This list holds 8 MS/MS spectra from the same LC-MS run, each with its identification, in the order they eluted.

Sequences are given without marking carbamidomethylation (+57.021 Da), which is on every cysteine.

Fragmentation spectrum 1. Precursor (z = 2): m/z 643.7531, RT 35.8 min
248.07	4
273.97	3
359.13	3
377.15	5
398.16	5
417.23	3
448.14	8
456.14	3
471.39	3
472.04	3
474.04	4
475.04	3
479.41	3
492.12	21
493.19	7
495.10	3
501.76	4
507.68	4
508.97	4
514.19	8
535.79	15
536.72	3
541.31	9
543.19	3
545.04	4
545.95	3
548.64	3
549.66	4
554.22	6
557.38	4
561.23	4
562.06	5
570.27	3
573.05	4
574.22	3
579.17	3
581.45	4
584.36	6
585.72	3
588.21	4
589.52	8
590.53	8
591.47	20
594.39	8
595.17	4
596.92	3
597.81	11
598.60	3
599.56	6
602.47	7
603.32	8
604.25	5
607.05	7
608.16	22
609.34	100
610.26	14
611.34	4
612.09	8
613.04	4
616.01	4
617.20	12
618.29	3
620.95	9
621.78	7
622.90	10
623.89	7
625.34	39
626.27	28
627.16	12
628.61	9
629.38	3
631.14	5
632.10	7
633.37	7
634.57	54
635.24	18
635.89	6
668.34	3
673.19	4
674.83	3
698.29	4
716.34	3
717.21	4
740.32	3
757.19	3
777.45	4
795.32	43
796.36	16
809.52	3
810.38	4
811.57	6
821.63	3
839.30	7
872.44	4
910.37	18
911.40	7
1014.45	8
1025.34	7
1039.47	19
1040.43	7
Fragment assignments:
ion	m/z
b2	248.07
b3-H2O	359.13
b3	377.15
y3	448.14
b4-H2O	474.04
b4	492.12
b4 isotope	493.19
parent-H2O++	634.57
y5	698.29
y6	795.32
y6 isotope	796.36
b7	839.30
y7	910.37
y7 isotope	911.40
b8	1025.34
y8	1039.47
y8 isotope	1040.43
ID: CSEDPSYWDK, near certain
Calculated monoisotopic mass: 1285.4921 Da; Residues whose order the peaks leave open: C1-S2, S6-Y7, D9-K10

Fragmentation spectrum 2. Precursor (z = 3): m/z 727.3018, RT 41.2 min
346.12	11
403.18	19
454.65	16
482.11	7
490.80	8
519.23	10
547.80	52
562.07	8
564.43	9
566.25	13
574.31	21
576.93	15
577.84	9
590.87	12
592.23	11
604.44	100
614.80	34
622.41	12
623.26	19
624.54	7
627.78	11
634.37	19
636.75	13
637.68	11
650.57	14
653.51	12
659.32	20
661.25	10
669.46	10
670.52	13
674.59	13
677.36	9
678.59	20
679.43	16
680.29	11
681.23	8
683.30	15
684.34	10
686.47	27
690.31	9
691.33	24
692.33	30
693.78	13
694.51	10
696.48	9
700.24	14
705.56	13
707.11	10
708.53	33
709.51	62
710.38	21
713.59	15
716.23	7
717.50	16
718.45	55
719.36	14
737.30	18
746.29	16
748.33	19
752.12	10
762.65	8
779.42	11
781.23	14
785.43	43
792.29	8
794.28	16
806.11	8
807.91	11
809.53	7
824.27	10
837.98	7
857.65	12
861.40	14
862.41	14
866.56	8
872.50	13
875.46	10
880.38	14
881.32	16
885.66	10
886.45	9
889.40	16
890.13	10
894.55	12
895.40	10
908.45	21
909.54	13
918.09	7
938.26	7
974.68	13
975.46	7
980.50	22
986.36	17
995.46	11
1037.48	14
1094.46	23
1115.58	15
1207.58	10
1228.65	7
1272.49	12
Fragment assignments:
ion	m/z
y4	346.12
y5	403.18
y6	566.25
y7	623.26
b17++	636.75
y17++	650.57
b10	677.36
b19++	693.78
y9	737.30
b22++	779.42
y10	794.28
b23++	807.91
y21++	809.53
b11	824.27
y22++	837.98
y23++	866.56
b12	881.32
b24++	889.40
y12	908.45
y12 isotope	909.54
b25++	918.09
b13	938.26
b14	995.46
b17	1272.49
ID: GGGGYGGGGGFGGGGGYGGGGGGYGGGGR, near certain
Calculated monoisotopic mass: 2178.8852 Da; Residues whose order the peaks leave open: G1-G6, G15-Y17, G26-R29

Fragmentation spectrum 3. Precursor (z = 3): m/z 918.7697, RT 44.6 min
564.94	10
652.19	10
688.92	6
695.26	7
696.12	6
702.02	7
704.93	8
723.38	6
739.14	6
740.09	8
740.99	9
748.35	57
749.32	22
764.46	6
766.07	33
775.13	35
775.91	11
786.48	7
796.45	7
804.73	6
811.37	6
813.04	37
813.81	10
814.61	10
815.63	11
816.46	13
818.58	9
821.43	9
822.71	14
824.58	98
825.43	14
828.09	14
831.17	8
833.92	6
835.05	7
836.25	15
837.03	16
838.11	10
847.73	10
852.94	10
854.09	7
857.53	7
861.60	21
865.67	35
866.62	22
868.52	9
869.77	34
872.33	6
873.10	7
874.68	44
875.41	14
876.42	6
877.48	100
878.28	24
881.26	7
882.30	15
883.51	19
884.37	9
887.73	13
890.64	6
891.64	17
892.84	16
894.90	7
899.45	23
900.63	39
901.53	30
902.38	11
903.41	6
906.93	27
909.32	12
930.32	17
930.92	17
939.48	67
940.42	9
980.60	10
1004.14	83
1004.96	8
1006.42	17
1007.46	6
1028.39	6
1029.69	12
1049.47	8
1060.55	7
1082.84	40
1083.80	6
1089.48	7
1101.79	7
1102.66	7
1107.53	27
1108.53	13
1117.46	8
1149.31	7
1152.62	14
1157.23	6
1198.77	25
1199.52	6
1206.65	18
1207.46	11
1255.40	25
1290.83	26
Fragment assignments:
ion	m/z
y6	748.35
y6 isotope	749.32
b18-H2O++	766.07
b18++	775.13
b19++	824.58
b20++	874.68
y7	877.48
b21++	939.48
b22++	1004.14
y8	1006.42
y8 isotope	1007.46
y9-H2O	1089.48
y9	1107.53
y9 isotope	1108.53
b25++	1198.77
y10	1206.65
y10 isotope	1207.46
b26++	1255.40
b27++	1290.83
ID: HTAAAPPANAGADASSSAVTEEPEYLAR, near certain
Calculated monoisotopic mass: 2753.2893 Da; Residues whose order the peaks leave open: H1-A18, P23-Y25

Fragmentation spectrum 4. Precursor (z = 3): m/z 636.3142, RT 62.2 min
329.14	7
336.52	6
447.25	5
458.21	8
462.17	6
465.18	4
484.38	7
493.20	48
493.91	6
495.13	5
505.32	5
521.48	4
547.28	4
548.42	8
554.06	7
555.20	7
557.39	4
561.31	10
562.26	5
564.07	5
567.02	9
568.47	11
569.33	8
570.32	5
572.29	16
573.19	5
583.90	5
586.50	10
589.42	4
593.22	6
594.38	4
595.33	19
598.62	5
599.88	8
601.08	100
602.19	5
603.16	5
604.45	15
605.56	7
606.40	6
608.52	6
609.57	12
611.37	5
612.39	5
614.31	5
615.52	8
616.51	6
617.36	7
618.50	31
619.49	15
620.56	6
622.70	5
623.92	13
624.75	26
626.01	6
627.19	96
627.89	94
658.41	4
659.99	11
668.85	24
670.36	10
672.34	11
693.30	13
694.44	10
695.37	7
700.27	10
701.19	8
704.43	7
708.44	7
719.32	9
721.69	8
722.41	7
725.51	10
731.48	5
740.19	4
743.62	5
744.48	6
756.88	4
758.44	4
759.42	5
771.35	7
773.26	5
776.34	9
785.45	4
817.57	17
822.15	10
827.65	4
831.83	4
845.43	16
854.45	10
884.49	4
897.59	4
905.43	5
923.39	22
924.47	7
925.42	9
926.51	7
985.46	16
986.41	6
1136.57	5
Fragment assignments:
ion	m/z
y4	458.21
b4	465.18
y5	572.29
y5 isotope	573.19
b12-H2O++	595.33
b12++	604.45
y6	700.27
y14++	721.69
b14++	725.51
y7	771.35
y16++	822.15
y8	884.49
b11	1136.57
ID: YTSLPADFGAIAQNPDAR, very likely
Calculated monoisotopic mass: 1905.9221 Da; Residues whose order the peaks leave open: Y1-T2, S3-L4, P5-A10, P15-R18

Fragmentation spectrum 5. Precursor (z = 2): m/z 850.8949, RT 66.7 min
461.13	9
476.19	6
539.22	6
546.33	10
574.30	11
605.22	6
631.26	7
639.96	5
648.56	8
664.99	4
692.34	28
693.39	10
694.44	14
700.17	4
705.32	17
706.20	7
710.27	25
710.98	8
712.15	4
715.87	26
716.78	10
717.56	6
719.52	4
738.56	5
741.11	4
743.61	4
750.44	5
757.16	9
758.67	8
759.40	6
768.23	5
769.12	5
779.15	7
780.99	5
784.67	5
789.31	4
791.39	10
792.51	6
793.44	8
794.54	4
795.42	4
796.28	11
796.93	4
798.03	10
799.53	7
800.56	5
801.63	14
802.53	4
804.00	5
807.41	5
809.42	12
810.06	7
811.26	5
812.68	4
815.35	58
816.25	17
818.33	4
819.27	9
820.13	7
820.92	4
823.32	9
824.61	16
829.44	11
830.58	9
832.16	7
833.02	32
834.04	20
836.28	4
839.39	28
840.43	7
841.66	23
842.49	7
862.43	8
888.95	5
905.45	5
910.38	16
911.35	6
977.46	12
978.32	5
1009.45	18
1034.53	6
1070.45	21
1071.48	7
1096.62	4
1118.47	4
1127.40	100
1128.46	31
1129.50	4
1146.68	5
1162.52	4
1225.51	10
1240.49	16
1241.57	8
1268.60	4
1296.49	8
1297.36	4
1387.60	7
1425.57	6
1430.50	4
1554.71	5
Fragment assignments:
ion	m/z
b4	461.13
y4	476.19
a5	546.33
b5	574.30
y5	605.22
b6	631.26
y6	692.34
y6 isotope	693.39
y12++	694.44
b7	791.39
b7 isotope	792.51
y7	839.39
y7 isotope	840.43
b8	862.43
y8	910.38
y8 isotope	911.35
b9	1009.45
y9	1070.45
y9 isotope	1071.48
b10	1096.62
y10	1127.40
y10 isotope	1128.46
b11	1225.51
y11	1240.49
y11 isotope	1241.57
a12	1268.60
b12	1296.49
b12 isotope	1297.36
y12	1387.60
b13	1425.57
b14	1554.71
ID: LAEFLGCAFSEAEEK, near certain
Calculated monoisotopic mass: 1699.7763 Da; Residues whose order the peaks leave open: L1-E3

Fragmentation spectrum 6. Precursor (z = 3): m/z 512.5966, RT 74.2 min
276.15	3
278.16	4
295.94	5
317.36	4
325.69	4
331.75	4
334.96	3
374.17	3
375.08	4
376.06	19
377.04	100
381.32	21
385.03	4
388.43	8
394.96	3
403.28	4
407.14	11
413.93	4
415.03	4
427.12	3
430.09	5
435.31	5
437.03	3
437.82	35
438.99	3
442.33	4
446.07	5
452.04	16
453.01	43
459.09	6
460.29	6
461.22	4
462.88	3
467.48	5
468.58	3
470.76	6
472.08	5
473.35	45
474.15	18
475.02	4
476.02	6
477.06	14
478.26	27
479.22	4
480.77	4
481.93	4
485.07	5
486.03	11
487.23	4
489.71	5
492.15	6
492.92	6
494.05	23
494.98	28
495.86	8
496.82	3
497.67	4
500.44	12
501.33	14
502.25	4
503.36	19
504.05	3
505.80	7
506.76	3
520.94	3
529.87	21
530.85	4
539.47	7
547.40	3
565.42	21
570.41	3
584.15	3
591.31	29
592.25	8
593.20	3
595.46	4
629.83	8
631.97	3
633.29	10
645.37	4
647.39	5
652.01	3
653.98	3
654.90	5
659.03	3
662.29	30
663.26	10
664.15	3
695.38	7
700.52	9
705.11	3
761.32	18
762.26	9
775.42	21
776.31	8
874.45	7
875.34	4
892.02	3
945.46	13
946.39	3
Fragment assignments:
ion	m/z
y2	278.16
b7++	381.32
y3	407.14
b8++	437.82
b9++	473.35
y4	478.26
y4 isotope	479.22
b10++	529.87
b11++	565.42
y5	591.31
y5 isotope	592.25
b6	633.29
y6	662.29
y6 isotope	663.26
b7	761.32
b7 isotope	762.26
y7	775.42
y7 isotope	776.31
b8	874.45
b8 isotope	875.34
b9	945.46
b9 isotope	946.39
ID: VEADAFQLALAEMK, near certain
Calculated monoisotopic mass: 1534.7701 Da; Residues whose order the peaks leave open: V1-F6, M13-K14

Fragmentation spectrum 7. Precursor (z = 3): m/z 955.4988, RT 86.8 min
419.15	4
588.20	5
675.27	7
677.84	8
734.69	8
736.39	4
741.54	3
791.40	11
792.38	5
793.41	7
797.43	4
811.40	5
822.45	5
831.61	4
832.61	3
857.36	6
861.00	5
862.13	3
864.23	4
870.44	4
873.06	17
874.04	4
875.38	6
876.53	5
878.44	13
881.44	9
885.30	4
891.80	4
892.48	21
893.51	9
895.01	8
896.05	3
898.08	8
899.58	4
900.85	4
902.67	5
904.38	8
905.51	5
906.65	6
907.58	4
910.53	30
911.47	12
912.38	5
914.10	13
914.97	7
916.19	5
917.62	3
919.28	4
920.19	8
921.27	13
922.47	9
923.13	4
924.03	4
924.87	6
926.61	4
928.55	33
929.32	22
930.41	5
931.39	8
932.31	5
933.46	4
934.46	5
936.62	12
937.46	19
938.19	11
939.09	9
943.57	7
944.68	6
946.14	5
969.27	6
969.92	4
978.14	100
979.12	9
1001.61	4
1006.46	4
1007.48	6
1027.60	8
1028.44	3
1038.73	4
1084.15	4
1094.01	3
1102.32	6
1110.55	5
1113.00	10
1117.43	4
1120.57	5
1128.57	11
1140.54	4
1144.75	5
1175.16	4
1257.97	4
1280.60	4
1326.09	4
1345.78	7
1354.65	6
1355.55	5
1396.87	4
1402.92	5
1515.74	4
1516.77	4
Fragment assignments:
ion	m/z
y5	588.20
y6	675.27
y12++	677.84
y14++	791.40
b8	811.40
y7	822.45
y15++	873.06
b9-H2O	892.48
b9-H2O isotope	893.51
b9	910.53
b9 isotope	911.47
y17++	978.14
y18++	1027.60
y19++	1084.15
y20++	1113.00
b11	1120.57
y12	1354.65
y12 isotope	1355.55
b13	1396.87
ID: TLPTVEGLVPIYINPYSGQFSGENIR, near certain
Calculated monoisotopic mass: 2863.4756 Da; Residues whose order the peaks leave open: T1-E6, P10-I11, P15-Q19, G22-R26

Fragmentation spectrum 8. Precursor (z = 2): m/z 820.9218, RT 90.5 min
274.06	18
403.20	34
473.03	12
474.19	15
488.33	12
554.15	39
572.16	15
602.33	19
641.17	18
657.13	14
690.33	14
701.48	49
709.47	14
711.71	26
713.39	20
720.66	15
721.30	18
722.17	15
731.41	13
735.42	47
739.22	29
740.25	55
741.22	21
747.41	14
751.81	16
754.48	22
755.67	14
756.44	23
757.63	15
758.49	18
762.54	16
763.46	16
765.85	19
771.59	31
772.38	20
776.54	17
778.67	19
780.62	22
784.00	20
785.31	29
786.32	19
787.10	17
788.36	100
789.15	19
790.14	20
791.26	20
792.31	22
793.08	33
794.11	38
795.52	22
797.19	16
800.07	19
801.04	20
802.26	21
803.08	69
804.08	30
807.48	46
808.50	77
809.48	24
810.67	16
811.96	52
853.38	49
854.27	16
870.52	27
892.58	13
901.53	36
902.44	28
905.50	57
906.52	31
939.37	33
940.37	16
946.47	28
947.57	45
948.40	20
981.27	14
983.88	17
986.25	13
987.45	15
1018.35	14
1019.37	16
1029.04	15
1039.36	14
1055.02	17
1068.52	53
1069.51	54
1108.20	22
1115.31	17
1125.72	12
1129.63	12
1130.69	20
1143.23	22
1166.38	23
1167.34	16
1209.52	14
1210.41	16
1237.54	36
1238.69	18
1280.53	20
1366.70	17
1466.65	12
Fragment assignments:
ion	m/z
y6	602.33
b6	641.17
y7-H2O	713.39
y7	731.41
b7	740.25
b7 isotope	741.22
y8	788.36
parent-H2O++	811.96
b8	853.38
b8 isotope	854.27
y9	901.53
b10	1039.36
b12	1209.52
b13	1280.53
ID: (pyro)-QDEGLDVIGEGLATLK, near certain
Calculated monoisotopic mass: 1639.8305 Da; Residues whose order the peaks leave open: Q1-D6, G11-L12, T14-K16

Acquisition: Proteolysis was carried out with trypsin. The spectra were recorded with CID fragmentation. The fragment scans are low resolution (about ±0.5 m/z).